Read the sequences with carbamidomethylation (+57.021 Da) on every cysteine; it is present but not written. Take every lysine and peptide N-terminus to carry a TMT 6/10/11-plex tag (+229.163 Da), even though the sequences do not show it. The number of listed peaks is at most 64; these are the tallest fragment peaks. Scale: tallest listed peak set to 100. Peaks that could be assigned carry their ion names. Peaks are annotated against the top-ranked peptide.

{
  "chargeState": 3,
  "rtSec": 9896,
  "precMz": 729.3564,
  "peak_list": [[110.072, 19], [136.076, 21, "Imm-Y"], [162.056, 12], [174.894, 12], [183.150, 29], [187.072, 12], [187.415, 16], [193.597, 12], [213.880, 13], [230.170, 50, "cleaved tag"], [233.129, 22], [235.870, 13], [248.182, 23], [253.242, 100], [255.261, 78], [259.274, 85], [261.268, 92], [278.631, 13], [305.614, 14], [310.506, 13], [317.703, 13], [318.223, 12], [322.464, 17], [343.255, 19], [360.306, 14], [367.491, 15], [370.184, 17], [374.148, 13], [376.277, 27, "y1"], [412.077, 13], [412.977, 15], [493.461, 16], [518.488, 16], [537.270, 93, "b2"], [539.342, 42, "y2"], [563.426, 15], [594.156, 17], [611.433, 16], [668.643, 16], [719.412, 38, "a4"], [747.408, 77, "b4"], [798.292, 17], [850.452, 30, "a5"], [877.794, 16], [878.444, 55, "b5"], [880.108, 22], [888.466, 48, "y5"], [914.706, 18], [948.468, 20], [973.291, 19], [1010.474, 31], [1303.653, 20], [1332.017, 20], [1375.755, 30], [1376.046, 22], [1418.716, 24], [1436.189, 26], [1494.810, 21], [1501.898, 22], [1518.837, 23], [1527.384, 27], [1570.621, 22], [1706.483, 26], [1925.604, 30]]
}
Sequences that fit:
1. FCPIMCPYGYEYK: 0.99
Calculated mass: 2185.0452 Da; Mass error: +1.0 ppm; Backbone bonds with an ion: 6 of 12; Protein: SCO-spondin (MGAL_10B040589, A0A8B6DPQ0); Organism: Mytilus galloprovincialis

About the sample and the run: The sample was taken from Mytilus galloprovincialis. Experimental condition: run type: fraction series; material: gills; mixed conditions: control, solvent control (acetone) and TDCPP 10 µg/L at 7 and 28 days; extract: high pH reversed-phase peptide fraction; fraction: fraction 7. The enzyme used for digestion was trypsin. Run on LTQ Orbitrap Elite.